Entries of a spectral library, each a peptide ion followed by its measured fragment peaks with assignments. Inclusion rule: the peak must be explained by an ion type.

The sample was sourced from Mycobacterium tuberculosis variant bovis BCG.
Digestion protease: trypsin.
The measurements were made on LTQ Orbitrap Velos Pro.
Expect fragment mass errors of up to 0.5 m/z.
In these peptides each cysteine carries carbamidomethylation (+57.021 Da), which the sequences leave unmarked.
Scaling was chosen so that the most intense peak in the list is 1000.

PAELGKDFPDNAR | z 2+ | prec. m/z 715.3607
[360.20,628] [y3 or y6^2+]
[458.31,285] [y4-NH3]
[572.36,666] [y5]
[573.47,268] [y5 iso1]
[596.32,445] [b6]
[631.61,488] [y11^2+]
[702.40,405] [y6-NH3]
[719.48,323] [y6]
[834.38,1000] [y7]
[835.57,352] [y7 iso1]
[858.53,304] [b8]
[962.60,527] [y8]
[963.60,272] [y8 iso1]
[1019.59,810] [y9]
[1020.58,494] [y9 iso1]
[1070.67,342] [b10]
[1132.64,522] [y10]
Certainty: 0.99